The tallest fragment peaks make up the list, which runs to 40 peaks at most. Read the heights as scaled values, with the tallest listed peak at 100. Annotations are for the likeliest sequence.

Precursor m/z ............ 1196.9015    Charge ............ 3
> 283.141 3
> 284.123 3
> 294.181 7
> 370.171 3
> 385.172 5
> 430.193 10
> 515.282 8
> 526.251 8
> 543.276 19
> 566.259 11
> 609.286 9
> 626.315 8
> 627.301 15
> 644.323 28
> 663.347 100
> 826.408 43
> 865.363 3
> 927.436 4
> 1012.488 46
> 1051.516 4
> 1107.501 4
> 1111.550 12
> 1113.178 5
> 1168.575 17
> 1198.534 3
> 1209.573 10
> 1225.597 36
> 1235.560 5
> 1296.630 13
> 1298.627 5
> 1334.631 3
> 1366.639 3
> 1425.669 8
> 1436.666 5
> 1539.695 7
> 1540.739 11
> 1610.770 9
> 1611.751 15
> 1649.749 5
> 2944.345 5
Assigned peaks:
283.141  internal-PAN
284.123  internal-PAD
294.181  y2
370.171  internal-PNSA
385.172  internal-TPAD
430.193  b4
515.282  a5
526.251  b5-NH3
543.276  b5
566.259  internal-PADPAN
626.315  b6-H2O
627.301  b6-NH3
644.323  b6
663.347  y6
826.408  y7
927.436  b9
1012.488  y8
1111.550  y9
1168.575  y10
1209.573  b12
1225.597  y11
1296.630  y12
1425.669  y13
1539.695  y14
1610.770  y15
1611.751  y15 M+1
2944.345  y28
Suggested sequence: SVENITPADPANPDSIEQVANEAGGVWYPNSAFK as its M+1 isotope
Estimated confidence: highly likely, 85%
Also possible: n/a
Modifications: none; Molecular formula: C158H235N41O55; Monoisotopic mass: 3586.6852 Da; Share of listed intensity explained: 87%; Neutral mass: 3587.683 Da (M+1 peak)

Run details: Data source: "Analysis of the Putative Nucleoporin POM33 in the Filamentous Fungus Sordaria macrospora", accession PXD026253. The biological material was derived from Sordaria macrospora. Proteins were digested with trypsin. Spectrometer: Q Exactive HF. These are deconvoluted peaks, so an ion of higher charge, the precursor included, can appear at its 1+ m/z.